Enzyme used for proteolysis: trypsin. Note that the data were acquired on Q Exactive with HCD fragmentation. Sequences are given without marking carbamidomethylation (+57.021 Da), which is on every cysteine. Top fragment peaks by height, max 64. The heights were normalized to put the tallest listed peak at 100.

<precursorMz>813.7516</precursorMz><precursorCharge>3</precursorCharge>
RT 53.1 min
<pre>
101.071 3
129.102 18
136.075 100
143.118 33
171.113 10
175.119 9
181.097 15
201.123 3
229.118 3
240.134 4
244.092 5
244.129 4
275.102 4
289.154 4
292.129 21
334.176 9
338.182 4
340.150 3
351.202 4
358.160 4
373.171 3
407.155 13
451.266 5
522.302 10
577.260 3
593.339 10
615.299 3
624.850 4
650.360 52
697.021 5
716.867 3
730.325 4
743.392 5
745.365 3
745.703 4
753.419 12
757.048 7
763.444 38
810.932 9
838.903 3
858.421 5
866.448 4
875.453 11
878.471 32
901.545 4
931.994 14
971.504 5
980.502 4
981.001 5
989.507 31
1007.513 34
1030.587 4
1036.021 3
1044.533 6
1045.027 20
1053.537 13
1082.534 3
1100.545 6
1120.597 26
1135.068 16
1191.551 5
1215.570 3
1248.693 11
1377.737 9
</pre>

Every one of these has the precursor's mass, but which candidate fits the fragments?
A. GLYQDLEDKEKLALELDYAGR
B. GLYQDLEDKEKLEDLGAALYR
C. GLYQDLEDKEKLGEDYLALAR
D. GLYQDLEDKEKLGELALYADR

B, that is, GLYQDLEDKEKLEDLGAALYR. Matches among the b and y ions: 18 for A, 26 for B, 19 for C and 21 for D.

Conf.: confident
Assignments: Imm-Y (136.075), y6+ (650.360), y7+ (763.444), y9+ (1007.513), a2+ (143.118), y8+ (878.471), y17++ (989.507), y10+ (1120.597), internal YQ (292.129), y18-NH3++ (1045.027), y19++ (1135.068), y16++ (931.994), internal YQD (407.155), y18++ (1053.537), y13++ (753.419), y11+ (1248.693), y15++ (875.453), y4+ (522.302), b2+ (171.113), y5+ (593.339), b3+ (334.176), y1+ (175.119), y14++ (810.932), y12+ (1377.737), y19+++ (757.048), y18-H2O++ (1044.533), y17-NH3++ (981.001), y3+ (451.266), b10+ (1191.551), internal QD (244.092), y11++ (624.850), y15-H2O++ (866.448), y2+ (338.182), y17-H2O++ (980.502), internal DLE (358.160), internal DK (244.129), Imm-Q (101.071), b12++ (716.867), b5+ (577.260), b14++ (838.903), internal DL (229.118), internal DLE-H2O (340.150), internal EDK (373.171), internal DL-CO (201.123)